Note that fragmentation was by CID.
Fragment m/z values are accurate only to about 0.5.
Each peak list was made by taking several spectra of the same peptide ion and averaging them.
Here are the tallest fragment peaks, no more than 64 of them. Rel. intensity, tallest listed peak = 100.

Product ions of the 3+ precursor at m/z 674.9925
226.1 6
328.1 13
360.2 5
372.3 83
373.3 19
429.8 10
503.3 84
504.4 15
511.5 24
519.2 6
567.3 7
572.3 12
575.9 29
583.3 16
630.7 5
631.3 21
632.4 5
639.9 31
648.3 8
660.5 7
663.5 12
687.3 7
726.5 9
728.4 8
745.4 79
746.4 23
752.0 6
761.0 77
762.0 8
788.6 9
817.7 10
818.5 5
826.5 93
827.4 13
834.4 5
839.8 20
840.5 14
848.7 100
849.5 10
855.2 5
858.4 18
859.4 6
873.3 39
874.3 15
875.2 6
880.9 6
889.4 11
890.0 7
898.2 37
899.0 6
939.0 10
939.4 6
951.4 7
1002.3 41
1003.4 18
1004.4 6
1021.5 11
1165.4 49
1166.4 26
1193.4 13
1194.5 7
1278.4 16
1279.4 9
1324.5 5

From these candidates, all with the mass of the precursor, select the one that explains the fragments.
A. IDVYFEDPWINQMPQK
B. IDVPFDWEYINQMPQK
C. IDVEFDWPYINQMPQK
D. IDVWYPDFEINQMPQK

Answer: B

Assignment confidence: 0.99
Assigned peaks: 848.7 -> y13^2, 826.5 -> b13^2, 503.3 -> y4, 372.3 -> y3, 745.4 -> y6, 761.0 -> b12^2, 1165.4 -> b9, 1002.3 -> b8, 873.3 -> b7, 898.2 -> y14^2, 639.9 -> b10^2, 575.9 -> y9^2, 1166.4 -> b9 13C, 511.5 -> y8^2, 746.4 -> y6 13C, 631.3 -> y5, 373.3 -> y3 13C, 1003.4 -> b8 13C, 858.4 -> y7, 583.3 -> b9^2, 1278.4 -> b10, 874.3 -> b7 13C, 504.4 -> y4 13C, 328.1 -> b3, 572.3 -> b5, 1021.5 -> y8, 939.0 -> b15^2, 429.8 -> y7^2, 1279.4 -> b10 13C, 726.5 -> y11^2, 728.4 -> y6-NH3, 687.3 -> b6, 859.4 -> y7 13C, 752.0 -> b12-H2O^2, 630.7 -> b10-H2O^2, 632.4 -> y5 13C